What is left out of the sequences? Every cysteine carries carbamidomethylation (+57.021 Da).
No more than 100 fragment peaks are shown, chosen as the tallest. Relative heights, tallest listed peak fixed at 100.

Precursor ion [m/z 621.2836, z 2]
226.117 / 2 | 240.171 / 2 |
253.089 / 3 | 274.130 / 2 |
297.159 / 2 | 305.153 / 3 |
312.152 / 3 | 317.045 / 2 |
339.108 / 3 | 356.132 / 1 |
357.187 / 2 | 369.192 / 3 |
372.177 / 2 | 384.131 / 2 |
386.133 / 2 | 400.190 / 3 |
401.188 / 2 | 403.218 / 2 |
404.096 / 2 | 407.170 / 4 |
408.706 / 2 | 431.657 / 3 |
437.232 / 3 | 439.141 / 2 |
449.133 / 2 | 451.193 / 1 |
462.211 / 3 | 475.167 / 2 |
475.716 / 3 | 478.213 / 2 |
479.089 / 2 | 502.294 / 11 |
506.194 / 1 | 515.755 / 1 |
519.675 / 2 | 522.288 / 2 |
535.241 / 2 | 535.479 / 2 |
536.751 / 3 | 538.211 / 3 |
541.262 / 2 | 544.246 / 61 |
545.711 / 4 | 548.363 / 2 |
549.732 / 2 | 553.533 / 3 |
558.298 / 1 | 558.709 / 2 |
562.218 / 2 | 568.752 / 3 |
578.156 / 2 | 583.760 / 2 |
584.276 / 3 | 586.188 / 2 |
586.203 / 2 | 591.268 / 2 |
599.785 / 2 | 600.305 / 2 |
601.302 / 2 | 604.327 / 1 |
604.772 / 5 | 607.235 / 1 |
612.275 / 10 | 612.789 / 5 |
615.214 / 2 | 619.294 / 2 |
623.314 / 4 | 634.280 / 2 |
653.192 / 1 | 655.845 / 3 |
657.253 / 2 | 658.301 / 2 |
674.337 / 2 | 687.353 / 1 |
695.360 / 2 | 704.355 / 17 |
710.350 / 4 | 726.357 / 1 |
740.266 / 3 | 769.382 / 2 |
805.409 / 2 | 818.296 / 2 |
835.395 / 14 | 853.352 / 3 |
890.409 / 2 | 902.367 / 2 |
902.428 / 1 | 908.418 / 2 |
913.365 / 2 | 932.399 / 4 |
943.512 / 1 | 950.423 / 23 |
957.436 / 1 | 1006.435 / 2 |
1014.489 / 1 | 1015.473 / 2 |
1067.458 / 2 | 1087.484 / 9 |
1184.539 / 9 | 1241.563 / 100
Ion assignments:
- y4, 502.294
- y6 +SD, 704.355
- y7 +M, 835.395
- y8 +D, 950.423
- y8²⁺, 475.716
- y9 +H, 1087.484
- y9²⁺, 544.246
- y10 +P, 1184.539
- b4, 407.170
- b5 +M, 538.211
- b7 +SD, 740.266
- b8 +L, 853.352
- b10 +VD, 1067.458
- y5-NH3, 600.305
- y9-H2O²⁺, 535.241
- y10-H2O²⁺, 583.760
- b3-H2O, 274.130
- b6-H2O, 607.235
- precursor-H2O²⁺, 612.275
- precursor, 1241.563
- internal HDM, 384.131
- internal DMSD, 449.133
Proposed sequence: GPHDMSDLVDR
Posterior probability: 99%
Elemental formula: C50H80N16O19S; Theoretical neutral mass: 1240.5506 Da; Intensity explained: 62%; Cleavages seen: 8 of 10; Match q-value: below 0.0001; Protein match: Uncharacterized protein (CCNA_03063, A0A0H3CAN2); Organism: Caulobacter vibrioides; Neutral mass: 1240.553 Da; Stretches of unproven order: S6-D7, V9-D10

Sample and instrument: The analysed material came from Caulobacter vibrioides NA1000. Sample conditions: strain: NA1000; material: whole cells. The digesting enzyme was trypsin. Instrument for these spectra: timsTOF Pro.